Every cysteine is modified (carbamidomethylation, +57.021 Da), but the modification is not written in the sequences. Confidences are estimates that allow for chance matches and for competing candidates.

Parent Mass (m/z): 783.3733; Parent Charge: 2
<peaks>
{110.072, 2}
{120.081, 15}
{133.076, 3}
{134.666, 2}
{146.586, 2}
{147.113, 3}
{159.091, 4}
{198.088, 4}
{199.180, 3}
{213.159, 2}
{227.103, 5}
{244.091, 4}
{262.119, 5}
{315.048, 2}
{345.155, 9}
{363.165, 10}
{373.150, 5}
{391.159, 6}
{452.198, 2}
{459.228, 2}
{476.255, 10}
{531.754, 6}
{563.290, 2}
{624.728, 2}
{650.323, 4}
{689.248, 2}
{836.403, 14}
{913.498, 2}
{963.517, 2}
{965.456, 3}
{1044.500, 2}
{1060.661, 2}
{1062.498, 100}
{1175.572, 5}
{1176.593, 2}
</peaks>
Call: EGGFLPEWSSPGFR
Match confidence: 99%
Also possible: none close
Molecular formula: C73H100N18O21 | Monoisotopic mass: 1564.7310 Da | Explained intensity: 82% | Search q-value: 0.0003 | Neutral mass: 1564.732 Da
Fragment assignments: 120.081 -> immonium F | 159.091 -> immonium W | 227.103 -> internal-PE | 244.091 -> b_3 | 262.119 -> internal-GGF | 363.165 -> a_4 | 373.150 -> b_4-H2O | 391.159 -> b_4 | 459.228 -> y_4-NH3 | 476.255 -> y_4 | 531.754 -> y_9++ | 563.290 -> y_5 | 650.323 -> y_6 | 836.403 -> y_7 | 965.456 -> y_8 | 1044.500 -> y_9-H2O | 1062.498 -> y_9 | 1175.572 -> y_10

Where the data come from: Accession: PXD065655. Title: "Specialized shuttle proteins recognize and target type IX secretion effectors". The analysed material came from Flavobacterium johnsoniae. Sample details: strain: CJ1827 (streptomycin-resistant derivative of ATCC 17061); material: cell lysate; medium: Casitone Yeast Extract (CYE); extract: anti-GFP co-immunoprecipitation after DSSO cross-linking. The proteins were cleaved with trypsin. Spectra from Q Exactive Plus. The peak lists were processed by MaxQuant, which moves fragments of known charge to their 1+ m/z.